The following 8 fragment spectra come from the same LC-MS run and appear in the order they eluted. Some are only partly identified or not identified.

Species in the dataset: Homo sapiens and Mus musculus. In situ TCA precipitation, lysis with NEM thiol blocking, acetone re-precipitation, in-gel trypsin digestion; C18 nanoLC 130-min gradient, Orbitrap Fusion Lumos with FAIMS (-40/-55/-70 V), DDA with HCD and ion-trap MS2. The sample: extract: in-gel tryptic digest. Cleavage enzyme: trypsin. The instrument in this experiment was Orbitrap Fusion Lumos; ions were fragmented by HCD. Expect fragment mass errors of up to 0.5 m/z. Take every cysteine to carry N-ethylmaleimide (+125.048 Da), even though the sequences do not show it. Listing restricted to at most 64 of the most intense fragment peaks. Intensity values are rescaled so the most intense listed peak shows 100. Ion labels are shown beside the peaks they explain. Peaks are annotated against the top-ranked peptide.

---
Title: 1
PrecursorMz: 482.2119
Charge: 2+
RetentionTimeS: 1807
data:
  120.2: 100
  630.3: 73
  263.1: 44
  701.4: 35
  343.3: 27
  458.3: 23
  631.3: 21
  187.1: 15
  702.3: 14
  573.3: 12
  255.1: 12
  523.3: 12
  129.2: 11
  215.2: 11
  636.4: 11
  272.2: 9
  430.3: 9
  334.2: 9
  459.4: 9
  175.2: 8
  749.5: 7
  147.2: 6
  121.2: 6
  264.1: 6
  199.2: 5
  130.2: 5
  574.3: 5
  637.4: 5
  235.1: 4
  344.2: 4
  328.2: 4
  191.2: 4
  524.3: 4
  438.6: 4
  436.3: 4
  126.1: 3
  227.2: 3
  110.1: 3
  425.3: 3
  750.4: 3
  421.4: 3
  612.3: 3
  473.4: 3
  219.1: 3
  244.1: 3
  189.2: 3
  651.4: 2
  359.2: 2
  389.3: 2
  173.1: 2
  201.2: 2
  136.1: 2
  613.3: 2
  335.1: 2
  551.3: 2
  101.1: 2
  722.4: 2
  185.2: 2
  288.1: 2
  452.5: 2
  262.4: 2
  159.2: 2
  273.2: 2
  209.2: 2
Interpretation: no confident match

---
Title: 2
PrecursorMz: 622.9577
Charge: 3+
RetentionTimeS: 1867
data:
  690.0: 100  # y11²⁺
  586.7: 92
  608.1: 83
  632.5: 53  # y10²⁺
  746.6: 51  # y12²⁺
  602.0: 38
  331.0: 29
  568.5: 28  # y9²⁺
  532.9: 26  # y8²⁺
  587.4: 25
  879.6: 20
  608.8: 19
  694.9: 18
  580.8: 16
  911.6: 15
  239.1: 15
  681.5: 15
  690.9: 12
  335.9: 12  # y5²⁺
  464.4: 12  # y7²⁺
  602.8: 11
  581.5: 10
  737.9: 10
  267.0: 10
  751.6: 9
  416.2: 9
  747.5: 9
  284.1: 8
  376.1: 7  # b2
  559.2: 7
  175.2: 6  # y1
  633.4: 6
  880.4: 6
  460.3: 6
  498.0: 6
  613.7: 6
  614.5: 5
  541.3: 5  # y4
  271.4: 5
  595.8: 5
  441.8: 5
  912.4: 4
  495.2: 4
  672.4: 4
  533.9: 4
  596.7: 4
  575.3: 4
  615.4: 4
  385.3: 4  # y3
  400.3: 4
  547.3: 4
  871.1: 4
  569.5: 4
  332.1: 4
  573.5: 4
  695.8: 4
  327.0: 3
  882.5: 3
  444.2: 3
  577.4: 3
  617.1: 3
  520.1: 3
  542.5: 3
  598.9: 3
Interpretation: CM(+15.99)IDQAHQEERPIR
ID confidence: 99%
Calculated monoisotopic mass: 1865.8513 Da

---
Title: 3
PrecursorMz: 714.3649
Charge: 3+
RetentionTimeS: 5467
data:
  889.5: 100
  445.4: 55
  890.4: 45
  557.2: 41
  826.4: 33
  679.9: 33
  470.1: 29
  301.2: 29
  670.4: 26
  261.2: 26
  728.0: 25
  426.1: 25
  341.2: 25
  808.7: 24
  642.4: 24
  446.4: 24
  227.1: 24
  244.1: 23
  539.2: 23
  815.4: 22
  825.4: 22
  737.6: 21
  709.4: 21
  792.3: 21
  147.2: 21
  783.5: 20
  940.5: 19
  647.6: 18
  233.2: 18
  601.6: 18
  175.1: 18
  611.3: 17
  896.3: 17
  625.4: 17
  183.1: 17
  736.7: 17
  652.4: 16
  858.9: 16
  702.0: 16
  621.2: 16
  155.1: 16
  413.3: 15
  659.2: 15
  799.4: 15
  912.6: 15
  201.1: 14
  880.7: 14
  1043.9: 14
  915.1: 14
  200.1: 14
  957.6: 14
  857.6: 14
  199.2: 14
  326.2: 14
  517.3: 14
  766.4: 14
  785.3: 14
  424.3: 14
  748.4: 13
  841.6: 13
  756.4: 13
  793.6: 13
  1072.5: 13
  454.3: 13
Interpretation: no peptide assigned

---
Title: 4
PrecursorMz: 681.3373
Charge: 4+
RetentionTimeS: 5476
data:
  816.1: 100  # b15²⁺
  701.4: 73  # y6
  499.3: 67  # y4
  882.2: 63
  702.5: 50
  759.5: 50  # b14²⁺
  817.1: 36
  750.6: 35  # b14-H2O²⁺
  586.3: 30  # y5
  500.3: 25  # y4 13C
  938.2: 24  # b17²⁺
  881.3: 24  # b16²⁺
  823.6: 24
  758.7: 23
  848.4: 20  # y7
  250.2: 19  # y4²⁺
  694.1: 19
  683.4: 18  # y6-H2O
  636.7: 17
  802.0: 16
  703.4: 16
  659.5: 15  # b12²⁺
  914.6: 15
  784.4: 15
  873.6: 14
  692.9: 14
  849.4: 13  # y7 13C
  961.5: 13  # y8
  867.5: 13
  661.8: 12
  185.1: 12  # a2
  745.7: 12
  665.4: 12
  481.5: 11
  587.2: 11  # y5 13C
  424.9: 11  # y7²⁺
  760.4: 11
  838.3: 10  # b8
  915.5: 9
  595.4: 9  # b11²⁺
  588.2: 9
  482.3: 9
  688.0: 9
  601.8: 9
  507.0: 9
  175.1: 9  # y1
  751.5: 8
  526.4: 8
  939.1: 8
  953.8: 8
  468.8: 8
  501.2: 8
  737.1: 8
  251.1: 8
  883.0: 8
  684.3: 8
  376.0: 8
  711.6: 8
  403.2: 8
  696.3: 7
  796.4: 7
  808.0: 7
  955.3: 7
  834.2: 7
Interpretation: DPGEARPDITHQSLLMLM(+15.99)DSPLNR
ID confidence: 99%
Calculated monoisotopic mass: 2721.3214 Da; From protein: Ribosomal RNA small subunit methyltransferase NEP1 (EMG1, Q92979)

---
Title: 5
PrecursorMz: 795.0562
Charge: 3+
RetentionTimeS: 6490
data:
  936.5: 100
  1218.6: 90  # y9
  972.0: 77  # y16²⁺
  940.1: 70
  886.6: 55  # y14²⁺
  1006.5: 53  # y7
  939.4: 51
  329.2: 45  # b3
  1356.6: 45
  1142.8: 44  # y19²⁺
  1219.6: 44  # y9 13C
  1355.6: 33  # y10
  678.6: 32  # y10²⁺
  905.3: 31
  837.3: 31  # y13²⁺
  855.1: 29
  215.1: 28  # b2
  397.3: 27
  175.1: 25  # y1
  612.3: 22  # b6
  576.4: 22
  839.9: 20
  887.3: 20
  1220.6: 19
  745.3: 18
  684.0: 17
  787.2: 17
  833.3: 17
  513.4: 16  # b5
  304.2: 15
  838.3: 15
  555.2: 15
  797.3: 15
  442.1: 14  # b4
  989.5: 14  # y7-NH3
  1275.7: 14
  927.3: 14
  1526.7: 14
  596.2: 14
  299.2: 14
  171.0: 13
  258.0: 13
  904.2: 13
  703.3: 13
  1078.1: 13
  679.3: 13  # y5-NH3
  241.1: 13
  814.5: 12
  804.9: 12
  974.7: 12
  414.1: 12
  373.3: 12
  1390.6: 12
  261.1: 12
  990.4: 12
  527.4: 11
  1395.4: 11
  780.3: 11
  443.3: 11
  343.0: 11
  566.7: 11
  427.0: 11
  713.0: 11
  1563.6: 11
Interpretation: VDNLAVVM(+15.99)GLHPDYFTSFWR
ID confidence: 99%
Calculated monoisotopic mass: 2382.1467 Da; From protein: Sestrin-2 (SESN2, P58004)

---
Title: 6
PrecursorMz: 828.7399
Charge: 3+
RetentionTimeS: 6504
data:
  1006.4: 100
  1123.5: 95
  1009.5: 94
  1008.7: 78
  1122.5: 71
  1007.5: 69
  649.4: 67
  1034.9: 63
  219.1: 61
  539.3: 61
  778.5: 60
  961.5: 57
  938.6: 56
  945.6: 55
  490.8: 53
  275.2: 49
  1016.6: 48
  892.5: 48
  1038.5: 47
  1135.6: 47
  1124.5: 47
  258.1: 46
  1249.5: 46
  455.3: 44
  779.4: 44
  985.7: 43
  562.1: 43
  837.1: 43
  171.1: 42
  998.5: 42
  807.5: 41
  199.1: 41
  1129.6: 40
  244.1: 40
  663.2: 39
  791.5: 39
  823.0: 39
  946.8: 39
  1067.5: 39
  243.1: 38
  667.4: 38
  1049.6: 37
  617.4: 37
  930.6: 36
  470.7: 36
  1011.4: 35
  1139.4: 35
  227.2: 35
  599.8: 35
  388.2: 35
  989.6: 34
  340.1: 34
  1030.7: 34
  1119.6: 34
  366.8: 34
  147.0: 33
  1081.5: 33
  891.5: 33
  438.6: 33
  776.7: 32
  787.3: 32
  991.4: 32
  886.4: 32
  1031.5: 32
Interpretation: unknown

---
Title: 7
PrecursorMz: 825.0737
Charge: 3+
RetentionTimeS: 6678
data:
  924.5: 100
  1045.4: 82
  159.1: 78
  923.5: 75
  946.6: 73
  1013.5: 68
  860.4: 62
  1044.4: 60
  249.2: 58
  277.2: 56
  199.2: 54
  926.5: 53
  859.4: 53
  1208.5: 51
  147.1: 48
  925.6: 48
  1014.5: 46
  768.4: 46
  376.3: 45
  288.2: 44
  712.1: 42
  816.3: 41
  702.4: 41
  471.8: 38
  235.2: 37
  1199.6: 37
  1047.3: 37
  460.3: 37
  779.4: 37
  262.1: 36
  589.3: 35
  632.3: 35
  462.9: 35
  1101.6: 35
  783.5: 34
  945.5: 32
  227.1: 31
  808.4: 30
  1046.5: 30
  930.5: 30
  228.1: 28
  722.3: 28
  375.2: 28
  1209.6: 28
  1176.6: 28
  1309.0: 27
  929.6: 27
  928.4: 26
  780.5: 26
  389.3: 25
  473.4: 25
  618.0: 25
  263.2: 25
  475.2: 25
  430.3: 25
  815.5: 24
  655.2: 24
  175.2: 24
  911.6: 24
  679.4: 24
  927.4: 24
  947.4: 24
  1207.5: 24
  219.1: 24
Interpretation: not identified

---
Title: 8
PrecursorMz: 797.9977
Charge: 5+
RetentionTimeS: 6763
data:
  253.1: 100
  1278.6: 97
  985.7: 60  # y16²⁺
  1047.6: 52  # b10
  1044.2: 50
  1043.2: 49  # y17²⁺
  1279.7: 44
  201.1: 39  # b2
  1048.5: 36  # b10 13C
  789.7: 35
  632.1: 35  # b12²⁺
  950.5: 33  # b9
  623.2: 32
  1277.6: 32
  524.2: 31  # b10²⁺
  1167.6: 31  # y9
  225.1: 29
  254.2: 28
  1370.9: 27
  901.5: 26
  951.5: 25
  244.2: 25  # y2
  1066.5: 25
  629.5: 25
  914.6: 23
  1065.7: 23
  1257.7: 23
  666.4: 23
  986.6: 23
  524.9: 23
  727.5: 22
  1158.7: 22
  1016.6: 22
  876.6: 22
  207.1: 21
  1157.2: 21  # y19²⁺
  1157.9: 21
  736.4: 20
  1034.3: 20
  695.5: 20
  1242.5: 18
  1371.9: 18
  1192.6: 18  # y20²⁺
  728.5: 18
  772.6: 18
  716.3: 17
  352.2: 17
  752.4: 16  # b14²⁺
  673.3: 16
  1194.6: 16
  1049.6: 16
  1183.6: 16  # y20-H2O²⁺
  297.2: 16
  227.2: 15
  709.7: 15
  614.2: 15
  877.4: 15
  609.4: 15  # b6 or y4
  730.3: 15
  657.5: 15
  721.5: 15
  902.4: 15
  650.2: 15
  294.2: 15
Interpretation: VTSAIHLIDPNTLQVADIDGSTFWSHPFNSLCHPK
ID confidence: 90%
Calculated monoisotopic mass: 3984.9469 Da; From protein: 60S ribosomal export protein NMD3 (NMD3, Q96D46)